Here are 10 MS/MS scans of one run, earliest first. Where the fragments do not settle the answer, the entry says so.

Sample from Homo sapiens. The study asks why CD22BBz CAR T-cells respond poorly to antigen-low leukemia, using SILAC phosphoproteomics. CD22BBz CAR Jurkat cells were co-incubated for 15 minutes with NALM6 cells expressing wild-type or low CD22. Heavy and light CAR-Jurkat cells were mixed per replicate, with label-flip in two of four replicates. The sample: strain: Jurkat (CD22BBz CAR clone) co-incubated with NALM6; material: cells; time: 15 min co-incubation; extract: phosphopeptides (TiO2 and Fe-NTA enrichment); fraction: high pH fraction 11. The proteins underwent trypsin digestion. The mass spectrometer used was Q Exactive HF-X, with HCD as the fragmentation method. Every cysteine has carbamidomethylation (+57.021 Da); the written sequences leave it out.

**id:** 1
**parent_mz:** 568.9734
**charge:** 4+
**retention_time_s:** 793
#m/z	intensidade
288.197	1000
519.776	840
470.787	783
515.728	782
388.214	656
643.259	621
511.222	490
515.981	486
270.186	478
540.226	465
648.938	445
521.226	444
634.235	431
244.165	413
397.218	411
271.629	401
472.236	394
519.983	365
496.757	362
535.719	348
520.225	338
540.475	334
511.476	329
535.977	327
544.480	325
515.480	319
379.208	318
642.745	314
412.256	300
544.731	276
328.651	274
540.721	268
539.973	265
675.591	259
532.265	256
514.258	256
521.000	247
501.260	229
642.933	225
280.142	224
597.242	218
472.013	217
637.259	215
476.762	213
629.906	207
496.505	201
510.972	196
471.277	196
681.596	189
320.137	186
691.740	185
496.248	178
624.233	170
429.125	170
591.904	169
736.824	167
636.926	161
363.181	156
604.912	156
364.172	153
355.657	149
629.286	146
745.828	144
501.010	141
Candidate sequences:
#1 K[Label:2H(4)]DDSHS[Phospho]AEDS[Phospho]EDEK[Label:2H(4)]EDHK[Label:2H(4)] | uncertain
#2 K[Label:2H(4)]DDS[Phospho]HSAEDS[Phospho]EDEK[Label:2H(4)]EDHK[Label:2H(4)] | outside chance
The site of the modification is ambiguous.
Interpreted peaks under the best match:
ion	m/z
y2	288.197
y6-H2O 2+	388.214
y2-H2O	270.186
y6 2+	397.218
p-H3PO4 4+	544.480
p-H3PO4 4+ iso1	544.731
b6-H3PO4 2+	328.651
y4	532.265
y4-H2O	514.258
b12-H3PO4 2+	691.740
b3	363.181
b7-H3PO4 2+	364.172

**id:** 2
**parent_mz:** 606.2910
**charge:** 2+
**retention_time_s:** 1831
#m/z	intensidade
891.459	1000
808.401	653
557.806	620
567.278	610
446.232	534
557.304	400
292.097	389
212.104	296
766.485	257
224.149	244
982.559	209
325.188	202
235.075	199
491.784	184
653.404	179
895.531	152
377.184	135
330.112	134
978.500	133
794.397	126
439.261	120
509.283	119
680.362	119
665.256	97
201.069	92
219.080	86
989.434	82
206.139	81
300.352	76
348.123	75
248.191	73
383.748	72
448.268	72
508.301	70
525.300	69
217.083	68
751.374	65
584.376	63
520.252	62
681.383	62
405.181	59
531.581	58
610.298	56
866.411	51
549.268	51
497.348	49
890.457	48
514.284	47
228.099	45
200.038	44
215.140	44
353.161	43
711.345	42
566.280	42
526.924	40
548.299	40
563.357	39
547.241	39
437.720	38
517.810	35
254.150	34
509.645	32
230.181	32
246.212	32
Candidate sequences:
#1 MSELS[Phospho]SSR[Label:13C(6)]PK[Label:2H(4)] | probable
Interpreted peaks:
ion	m/z
p-H3PO4 2+	557.304
y7-H3PO4	766.485
y9-H3PO4	982.559
y9-H3PO4 2+	491.784
y6-H3PO4	653.404
y8-H3PO4	895.531
b3-H2O	330.112
b2-H2O	201.069
b2	219.080
b3	348.123
y2	248.191
y7-H3PO4 2+	383.748
y8-H3PO4 2+	448.268
y6	751.374
y5	584.376
b8-H3PO4	866.411
y4	497.348
y2-H2O	230.181

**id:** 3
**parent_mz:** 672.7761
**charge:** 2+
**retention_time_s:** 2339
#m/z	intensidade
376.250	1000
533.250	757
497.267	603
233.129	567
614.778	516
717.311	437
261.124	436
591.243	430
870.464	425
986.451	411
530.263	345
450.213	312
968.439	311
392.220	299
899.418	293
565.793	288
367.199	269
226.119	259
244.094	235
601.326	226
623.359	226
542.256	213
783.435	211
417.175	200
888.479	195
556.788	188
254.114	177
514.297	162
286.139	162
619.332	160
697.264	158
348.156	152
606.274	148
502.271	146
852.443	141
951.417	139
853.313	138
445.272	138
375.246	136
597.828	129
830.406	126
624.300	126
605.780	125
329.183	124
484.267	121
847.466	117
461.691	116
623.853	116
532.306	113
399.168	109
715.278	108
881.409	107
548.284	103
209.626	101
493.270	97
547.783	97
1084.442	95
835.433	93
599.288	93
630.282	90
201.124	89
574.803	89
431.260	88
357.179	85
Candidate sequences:
#1 YPSS[Phospho]ISSS[Phospho]PQK[Label:2H(4)] | probable
Interpreted peaks:
ion	m/z
y3	376.250
a2	233.129
y6	717.311
b2	261.124
y10 2+	591.243
y9-H3PO4	986.451
b5-H3PO4	530.263
y8-H3PO4 2+	450.213
y8-H3PO4	899.418
PQ internal	226.119
y10-H3PO4 2+	542.256
b4-H3PO4	417.175
y6-H3PO4	619.332
b6-H2O	697.264
b3	348.156
y4-H3PO4	445.272
y7	830.406
y5-H3PO4	532.306
b6	715.278
y9	1084.442
y5	630.282
IS internal	201.124

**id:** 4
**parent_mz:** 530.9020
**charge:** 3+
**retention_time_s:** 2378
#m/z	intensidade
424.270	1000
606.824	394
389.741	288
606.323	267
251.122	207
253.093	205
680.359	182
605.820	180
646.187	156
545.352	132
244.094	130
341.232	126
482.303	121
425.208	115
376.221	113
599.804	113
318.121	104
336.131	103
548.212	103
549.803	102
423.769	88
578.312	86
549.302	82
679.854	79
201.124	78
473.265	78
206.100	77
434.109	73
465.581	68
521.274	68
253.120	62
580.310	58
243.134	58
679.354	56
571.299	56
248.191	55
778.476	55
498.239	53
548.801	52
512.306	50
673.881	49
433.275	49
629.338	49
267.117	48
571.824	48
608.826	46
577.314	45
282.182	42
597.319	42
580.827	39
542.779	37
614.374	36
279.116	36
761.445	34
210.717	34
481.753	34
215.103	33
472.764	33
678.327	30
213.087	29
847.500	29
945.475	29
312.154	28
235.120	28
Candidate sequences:
#1 HDT[Phospho]PDPS[Phospho]PLR[Label:13C(6)]GAR[Label:13C(6)] | probable
Interpreted peaks:
ion	m/z
y8-H3PO4 2+	424.270
b2	253.093
b5	646.187
y6 2+	341.232
b3-H3PO4	336.131
b5-H3PO4	548.212
b3	434.109
p-H3PO4 3+	498.239
y12-H3PO4 2+	678.327

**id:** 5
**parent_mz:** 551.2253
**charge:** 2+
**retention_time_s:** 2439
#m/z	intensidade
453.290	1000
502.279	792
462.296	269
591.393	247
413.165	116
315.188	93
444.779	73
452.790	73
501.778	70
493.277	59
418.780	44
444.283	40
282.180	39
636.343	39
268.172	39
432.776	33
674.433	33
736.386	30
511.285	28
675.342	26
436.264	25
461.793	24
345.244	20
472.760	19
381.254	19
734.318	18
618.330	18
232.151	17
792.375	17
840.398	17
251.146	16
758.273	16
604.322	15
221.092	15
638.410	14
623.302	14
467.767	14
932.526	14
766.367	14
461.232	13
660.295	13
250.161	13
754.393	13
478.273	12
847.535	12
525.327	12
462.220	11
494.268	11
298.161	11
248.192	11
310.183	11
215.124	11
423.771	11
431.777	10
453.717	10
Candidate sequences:
#1 YGM[Oxidation]GTS[Phospho]VER[Label:13C(6)] | uncertain
#2 YGM[Oxidation]GT[Phospho]SVER[Label:13C(6)] | outside chance
The site of the modification is ambiguous.
Interpreted peaks under the best match:
ion	m/z
y6-H3PO4	636.343
y6	734.318
y8-H3PO4	840.398
b2	221.092
y4-H3PO4	478.273
y2	310.183

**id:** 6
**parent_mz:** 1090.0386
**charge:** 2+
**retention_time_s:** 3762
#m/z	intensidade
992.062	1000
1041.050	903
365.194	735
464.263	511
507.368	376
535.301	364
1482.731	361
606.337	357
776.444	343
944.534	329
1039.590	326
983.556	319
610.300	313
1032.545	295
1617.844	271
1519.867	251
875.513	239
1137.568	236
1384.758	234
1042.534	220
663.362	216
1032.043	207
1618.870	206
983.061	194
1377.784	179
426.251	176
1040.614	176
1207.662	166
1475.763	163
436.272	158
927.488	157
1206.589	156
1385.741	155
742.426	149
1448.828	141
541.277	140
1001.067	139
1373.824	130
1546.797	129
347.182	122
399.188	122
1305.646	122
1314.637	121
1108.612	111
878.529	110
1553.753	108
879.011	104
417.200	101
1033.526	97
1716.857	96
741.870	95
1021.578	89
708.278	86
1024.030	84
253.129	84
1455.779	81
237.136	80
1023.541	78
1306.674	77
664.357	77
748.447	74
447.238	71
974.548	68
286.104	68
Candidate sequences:
#1 LNHVAAGLVS[Phospho]PSLK[Label:2H(4)]S[Phospho]DTSSK[Label:2H(4)] | secure
Interpreted peaks:
ion	m/z
p-H3PO4 2+	1041.050
b3	365.194
b4	464.263
b5	535.301
b6	606.337
b8	776.444
b10-H3PO4	944.534
y10-H3PO4	1039.590
y6-H3PO4	610.300
y16-H3PO4	1617.844
b9	875.513
y10	1137.568
b7	663.362
y4	426.251
y14-H3PO4	1475.763
a4	436.272
y18-H3PO4 2+	927.488
y11-H3PO4	1206.589
y7-H3PO4	742.426
y5	541.277
b14-H3PO4	1373.824
y15-H3PO4	1546.797
b3-H2O	347.182
y12-H3PO4	1305.646
y6	708.278
HV internal	237.136
a8	748.447
b4-NH3	447.238

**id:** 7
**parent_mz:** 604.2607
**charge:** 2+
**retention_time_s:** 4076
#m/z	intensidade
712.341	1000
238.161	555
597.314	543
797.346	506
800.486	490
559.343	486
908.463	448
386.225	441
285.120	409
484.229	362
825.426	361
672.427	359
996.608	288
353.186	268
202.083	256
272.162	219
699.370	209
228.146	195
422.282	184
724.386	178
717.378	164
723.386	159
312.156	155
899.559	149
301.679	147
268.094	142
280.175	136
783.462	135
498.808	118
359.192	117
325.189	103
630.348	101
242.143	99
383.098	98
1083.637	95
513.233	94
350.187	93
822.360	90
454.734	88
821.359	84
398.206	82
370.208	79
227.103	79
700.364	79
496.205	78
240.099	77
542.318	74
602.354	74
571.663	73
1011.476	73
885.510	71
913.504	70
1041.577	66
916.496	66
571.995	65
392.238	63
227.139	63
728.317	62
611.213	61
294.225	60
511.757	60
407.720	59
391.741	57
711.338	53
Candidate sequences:
#1 SNT[Phospho]LDIMDGR[Label:13C(6)] | secure
Interpreted peaks:
ion	m/z
y6	712.341
y2	238.161
y5	597.314
y8-H3PO4	908.463
b3-H3PO4	285.120
y4	484.229
y7	825.426
y3	353.186
b2	202.083
b3	383.098
b5-H3PO4	513.233
y8-H3PO4 2+	454.734
b4-H3PO4	398.206
b5	611.213
y9-H3PO4 2+	511.757

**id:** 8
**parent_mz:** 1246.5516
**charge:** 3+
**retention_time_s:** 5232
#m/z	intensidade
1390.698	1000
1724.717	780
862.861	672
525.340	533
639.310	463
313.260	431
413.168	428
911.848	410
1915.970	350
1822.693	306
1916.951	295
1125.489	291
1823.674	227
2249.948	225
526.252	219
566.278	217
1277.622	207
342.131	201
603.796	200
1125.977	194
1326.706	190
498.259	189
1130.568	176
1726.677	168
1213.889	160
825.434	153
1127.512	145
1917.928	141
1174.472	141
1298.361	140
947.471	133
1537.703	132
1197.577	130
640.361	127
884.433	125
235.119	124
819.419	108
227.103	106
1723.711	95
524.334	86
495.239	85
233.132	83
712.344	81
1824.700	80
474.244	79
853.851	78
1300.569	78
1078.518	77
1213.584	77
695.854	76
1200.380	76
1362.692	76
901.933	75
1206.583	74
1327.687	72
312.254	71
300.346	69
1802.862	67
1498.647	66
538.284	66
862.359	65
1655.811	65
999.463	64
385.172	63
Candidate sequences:
#1 M[Oxidation]LPHAPGVQMQAIPEDAIPEES[Phospho]GDEDEDDPDK[Label:2H(4)]R[Label:13C(6)] | secure
Interpreted peaks:
ion	m/z
b13	1390.698
y15-H3PO4	1724.717
y15-H3PO4 2+	862.861
y4	525.340
b12 2+	639.310
y2	313.260
PEDA internal	413.168
y15 2+	911.848
y15	1822.693
y20-H3PO4 2+	1125.489
y20-H3PO4	2249.948
PEDAI internal	526.252
b5	566.278
b12	1277.622
PED internal	342.131
b11 2+	603.796
b13-CH4SO	1326.706
p-H3PO4 3+	1213.889
y20 2+	1174.472
b9	947.471
y28-H3PO4 2+	1537.703
y5	640.361
y7	884.433
PH internal	235.119
b8	819.419
PE internal	227.103
b4	495.239
a2	233.132
b9 2+	474.244
y11	1300.569
b10	1078.518
b13 2+	695.854
b17 2+	901.933
b11	1206.583
b17	1802.862
a5	538.284
y8	999.463

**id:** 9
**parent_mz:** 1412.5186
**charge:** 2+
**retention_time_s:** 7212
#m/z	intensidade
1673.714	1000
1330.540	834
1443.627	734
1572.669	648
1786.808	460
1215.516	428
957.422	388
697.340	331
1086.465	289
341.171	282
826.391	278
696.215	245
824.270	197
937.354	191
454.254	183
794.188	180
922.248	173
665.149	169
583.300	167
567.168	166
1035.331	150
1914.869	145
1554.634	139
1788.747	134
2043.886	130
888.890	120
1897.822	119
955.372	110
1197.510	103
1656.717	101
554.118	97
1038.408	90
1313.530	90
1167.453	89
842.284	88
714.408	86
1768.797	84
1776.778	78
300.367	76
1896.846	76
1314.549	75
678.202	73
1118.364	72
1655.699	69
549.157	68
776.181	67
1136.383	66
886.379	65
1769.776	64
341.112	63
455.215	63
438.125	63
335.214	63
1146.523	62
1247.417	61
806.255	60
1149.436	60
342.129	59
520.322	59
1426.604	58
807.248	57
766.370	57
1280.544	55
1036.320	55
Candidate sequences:
#1 SS[Phospho]S[Phospho]DDEEQLTELDEEMENEICR[Label:13C(6)] | favoured
#2 S[Phospho]SS[Phospho]DDEEQLTELDEEMENEICR[Label:13C(6)] | outside chance
#3 S[Phospho]S[Phospho]SDDEEQLTELDEEMENEICR[Label:13C(6)] | outside chance
The site of the modification is ambiguous.
Interpreted peaks under the best match:
ion	m/z
y13	1673.714
y10	1330.540
y11	1443.627
y12	1572.669
y14	1786.808
y9	1215.516
y7	957.422
y5	697.340
y8	1086.465
y2	341.171
y6	826.391
y3	454.254
y4	583.300
y15	1914.869
y12-H2O	1554.634
y16	2043.886
y15-NH3	1897.822
y9-H2O	1197.510
b5-H3PO4	554.118
y10-NH3	1313.530
y14-H2O	1768.797
y15-H2O	1896.846
y13-H2O	1655.699
y14-NH3	1769.776
y11-NH3	1426.604

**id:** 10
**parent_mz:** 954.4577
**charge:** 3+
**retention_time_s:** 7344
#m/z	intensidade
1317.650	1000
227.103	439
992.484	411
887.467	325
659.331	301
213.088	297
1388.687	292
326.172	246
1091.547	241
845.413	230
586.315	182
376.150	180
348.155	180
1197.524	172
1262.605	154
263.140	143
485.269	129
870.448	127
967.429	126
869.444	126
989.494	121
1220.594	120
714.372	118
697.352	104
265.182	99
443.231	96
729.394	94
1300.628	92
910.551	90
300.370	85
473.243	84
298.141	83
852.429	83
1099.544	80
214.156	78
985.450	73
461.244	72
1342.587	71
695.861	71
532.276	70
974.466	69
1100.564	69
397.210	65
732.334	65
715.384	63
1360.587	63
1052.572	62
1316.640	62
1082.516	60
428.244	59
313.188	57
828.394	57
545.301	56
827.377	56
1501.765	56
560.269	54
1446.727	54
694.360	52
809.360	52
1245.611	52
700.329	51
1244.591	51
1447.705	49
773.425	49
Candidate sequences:
#1 QLAFS[Phospho]TVGTPDYIAPEVFMQTGYNK[Label:2H(4)] | favoured
#2 QLAFST[Phospho]VGTPDYIAPEVFMQTGYNK[Label:2H(4)] | outside chance
The site of the modification is ambiguous.
Interpreted peaks under the best match:
ion	m/z
y11	1317.650
PE internal	227.103
y8	992.484
b9-H3PO4	887.467
y11 2+	659.331
PD internal	213.088
y12	1388.687
PEV internal	326.172
y9	1091.547
y7	845.413
y5	586.315
PDY internal	376.150
b11	1197.524
b12-H3PO4	1262.605
y4	485.269
b9-H2O	967.429
y17 2+	989.494
y10	1220.594
y6	714.372
y6-NH3	697.352
y2	265.182
b4-NH3	443.231
b7-H3PO4	729.394
y11-NH3	1300.628
PEVF internal	473.243
APE internal	298.141
b11-H3PO4	1099.544
a2	214.156
b9	985.450
b12-H2O	1342.587
y8-H2O	974.466
APEV internal	397.210
b12	1360.587
y3	428.244
b3	313.188
y7-NH3	828.394
b7	827.377
y13	1501.765
PDYIA internal	560.269
b14-H3PO4	1446.727
b7-H2O	809.360